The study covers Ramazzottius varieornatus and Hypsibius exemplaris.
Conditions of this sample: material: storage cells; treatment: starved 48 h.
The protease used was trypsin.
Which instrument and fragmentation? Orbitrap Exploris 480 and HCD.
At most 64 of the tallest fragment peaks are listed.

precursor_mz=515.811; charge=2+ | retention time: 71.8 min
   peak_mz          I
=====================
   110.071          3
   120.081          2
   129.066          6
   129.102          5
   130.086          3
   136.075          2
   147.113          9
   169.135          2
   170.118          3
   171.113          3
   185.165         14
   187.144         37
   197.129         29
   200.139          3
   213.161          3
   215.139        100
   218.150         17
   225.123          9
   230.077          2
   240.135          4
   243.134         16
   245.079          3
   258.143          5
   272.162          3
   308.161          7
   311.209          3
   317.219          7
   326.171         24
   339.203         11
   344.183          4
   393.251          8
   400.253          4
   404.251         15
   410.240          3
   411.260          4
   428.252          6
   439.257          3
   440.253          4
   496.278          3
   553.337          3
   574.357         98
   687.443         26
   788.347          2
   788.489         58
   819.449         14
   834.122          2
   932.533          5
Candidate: EITIGLSVAK
Match confidence: 0.99
Runners-up: nothing close
Formula: C46H83N11O15; Explained intensity: 70%; Bonds covered: 7 of 9; From protein: C-1-tetrahydrofolate synthase, cytoplasmic (RvY_06441-1, A0A1D1V4V9); Residues: 550-559; Neutral mass: 1029.607 Da; Residues whose order the peaks leave open: E1-I2, G5-L6
Peak assignments: 129.102 = y_1-H2O; 130.086 = y_1-NH3; 147.113 = y_1; 171.113 = internal-IG; 200.139 = y_2-H2O; 215.139 = a_2; 218.150 = y_2; 225.123 = b_2-H2O; 240.135 = internal-GLS-H2O; 243.134 = b_2; 258.143 = internal-GLS; 272.162 = internal-TIG; 317.219 = y_3; 326.171 = b_3-H2O; 344.183 = b_3; 404.251 = y_4; 439.257 = b_4-H2O; 496.278 = b_5-H2O; 574.357 = y_6; 687.443 = y_7; 788.489 = y_8